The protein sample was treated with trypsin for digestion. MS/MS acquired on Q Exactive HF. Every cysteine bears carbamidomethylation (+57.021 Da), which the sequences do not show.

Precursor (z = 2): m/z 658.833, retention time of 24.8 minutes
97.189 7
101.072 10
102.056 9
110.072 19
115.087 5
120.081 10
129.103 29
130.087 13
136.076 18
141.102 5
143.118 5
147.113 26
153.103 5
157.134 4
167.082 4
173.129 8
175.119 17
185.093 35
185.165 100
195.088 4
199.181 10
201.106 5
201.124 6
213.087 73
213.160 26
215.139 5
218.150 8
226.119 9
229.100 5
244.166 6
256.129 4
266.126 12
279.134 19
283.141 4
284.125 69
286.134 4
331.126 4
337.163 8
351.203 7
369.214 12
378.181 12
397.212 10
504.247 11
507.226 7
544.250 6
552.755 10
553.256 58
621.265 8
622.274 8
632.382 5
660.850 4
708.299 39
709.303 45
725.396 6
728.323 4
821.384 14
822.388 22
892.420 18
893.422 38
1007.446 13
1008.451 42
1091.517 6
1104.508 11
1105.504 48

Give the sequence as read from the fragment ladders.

At charge 2+, a precursor m/z of 658.833 gives a neutral mass of 1315.651 Da.

Starting from water plus a proton (19.018), the y series reads from the C-terminus:
y1 147.113: +128.095 = K
y2 218.150: +71.037 = A
y3 378.181: +160.031 = C(+57.02)
y4 507.226: +129.045 = E
y5 621.265: +114.039 = N
y6 708.299: +87.034 = S
y7 821.384: +113.085 = L/I
y8 892.420: +71.036 = A
y9 1007.446: +115.026 = D
y10 1104.508: +97.062 = P
Whole peptide (MH+) minus the last y ion: 212.15 = maybe L/I + V; order not shown

Partial sequence: <212.15>PDALSNECAK. L stands for leucine or isoleucine, which have the same mass.

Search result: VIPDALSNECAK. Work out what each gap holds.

Gap 212.15 -> VI (212.152)
Total: 1315.644 Da calculated, 1315.651 Da from the precursor.

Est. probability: 99%
Fragment ions: 147.113 -> y1 +K; 218.150 -> y2 +A; 378.181 -> y3 +C; 507.226 -> y4 +E; 621.265 -> y5 +N; 708.299 -> y6 +S; 821.384 -> y7 +L; 892.420 -> y8 +A; 1007.446 -> y9 +D; 1104.508 -> y10 +P; 552.755 -> y10^2; 213.160 -> b2 +VI; 129.103 -> y1-H2O; 130.087 -> y1-NH3; 201.124 -> y2-NH3; 185.165 -> a2; 284.125 -> PDA internal; 331.126 -> SNE internal; 397.212 -> IPDA internal; 102.056 -> immonium E